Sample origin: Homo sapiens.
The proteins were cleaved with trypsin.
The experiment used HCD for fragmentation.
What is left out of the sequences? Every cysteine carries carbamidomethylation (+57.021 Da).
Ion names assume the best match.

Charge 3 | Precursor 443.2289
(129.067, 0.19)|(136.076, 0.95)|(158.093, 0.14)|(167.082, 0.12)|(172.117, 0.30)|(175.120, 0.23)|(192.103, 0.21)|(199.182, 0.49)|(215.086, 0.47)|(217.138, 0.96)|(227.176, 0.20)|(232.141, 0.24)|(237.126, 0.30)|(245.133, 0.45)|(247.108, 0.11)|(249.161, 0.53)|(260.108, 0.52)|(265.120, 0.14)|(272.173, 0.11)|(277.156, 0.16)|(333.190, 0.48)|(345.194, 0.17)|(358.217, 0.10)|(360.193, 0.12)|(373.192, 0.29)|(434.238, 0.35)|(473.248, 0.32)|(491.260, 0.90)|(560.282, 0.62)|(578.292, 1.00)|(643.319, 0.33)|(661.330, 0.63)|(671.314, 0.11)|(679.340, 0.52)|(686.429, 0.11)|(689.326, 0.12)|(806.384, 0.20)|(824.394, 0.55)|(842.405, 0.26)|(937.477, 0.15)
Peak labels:
175.120 → y1 +R
232.141 → y2 +G
333.190 → y3 +T
434.238 → y4 +T
491.260 → y5 +G
578.292 → y6 +S
679.340 → y7 +T
842.405 → y8 +Y
129.067 → b2 +GA
260.108 → b3 +M
373.192 → b4 +I
158.093 → y1-NH3
473.248 → y5-H2O
237.126 → y5-H2O++
560.282 → y6-H2O
661.330 → y7-H2O
824.394 → y8-H2O
937.477 → y9-H2O
199.182 → int. II-CO
217.138 → int. MI-CO
227.176 → int. II
245.133 → int. MI
247.108 → int. YT-H2O
249.161 → int. IY-CO
265.120 → int. YT
277.156 → int. IY
358.217 → int. MII
136.076 → imm. Y
Interpretation: GAMIIYTSGTTGR - secure, 99%
Modifications: none | Chemical formula: C56H94N16O19S | Source protein: Malonate--CoA ligase ACSF3, mitochondrial (ACSF3, Q4G176) | Residues: 196-208 | Observed mass: 1326.665 Da